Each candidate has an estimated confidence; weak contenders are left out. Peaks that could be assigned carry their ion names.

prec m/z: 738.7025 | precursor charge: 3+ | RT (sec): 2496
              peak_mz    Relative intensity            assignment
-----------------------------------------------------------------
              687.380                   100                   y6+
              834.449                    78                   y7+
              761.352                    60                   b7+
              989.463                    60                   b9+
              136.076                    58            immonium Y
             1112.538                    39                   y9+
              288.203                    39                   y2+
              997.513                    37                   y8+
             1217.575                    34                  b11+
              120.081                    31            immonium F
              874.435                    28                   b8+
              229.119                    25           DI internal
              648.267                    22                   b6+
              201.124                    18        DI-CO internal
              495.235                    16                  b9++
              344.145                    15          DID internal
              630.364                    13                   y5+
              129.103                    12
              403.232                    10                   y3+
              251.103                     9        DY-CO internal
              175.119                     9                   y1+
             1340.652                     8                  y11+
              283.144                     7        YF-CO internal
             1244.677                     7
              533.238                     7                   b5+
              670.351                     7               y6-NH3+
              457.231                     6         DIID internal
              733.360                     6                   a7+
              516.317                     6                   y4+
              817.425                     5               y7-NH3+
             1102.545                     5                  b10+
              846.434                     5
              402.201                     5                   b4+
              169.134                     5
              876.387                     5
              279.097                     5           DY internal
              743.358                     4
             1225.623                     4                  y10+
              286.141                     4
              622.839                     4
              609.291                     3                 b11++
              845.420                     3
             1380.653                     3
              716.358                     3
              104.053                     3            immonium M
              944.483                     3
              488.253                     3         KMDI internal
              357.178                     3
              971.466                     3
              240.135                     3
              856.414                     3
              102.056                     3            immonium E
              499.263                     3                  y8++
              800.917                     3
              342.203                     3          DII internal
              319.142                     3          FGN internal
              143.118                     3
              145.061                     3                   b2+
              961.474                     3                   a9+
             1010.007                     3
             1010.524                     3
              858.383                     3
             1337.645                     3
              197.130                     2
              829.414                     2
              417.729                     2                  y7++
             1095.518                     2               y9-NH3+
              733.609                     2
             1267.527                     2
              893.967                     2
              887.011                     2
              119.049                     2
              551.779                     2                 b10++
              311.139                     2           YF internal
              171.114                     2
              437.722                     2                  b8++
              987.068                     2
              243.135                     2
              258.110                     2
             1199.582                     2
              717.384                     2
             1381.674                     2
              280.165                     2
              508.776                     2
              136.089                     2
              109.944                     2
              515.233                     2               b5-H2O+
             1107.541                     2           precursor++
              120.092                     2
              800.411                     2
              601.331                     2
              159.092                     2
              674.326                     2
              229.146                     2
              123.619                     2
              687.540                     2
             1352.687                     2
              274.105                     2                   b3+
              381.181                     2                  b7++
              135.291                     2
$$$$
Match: SGEKMDIIDIDYFGNIDLR - confident
Formula: C97H152N24O33S; Bonds covered: 17 of 18; Protein: Methionine--tRNA ligase (metG, Q6M0E5); Location: 552-570; Species: Methanococcus maripaludis

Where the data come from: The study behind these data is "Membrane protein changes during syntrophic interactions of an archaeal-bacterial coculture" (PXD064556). Organisms in this study: Nitratidesulfovibrio vulgaris str. Hildenborough and Methanococcus maripaludis S2. Conditions of this sample: treatment: monoculture; material: whole cells; medium: CCMA medium, anaerobic, 37 °C; time: stationary phase. The digesting enzyme was trypsin. Peptides were fragmented with HCD and the spectra were recorded on Orbitrap Exploris 480.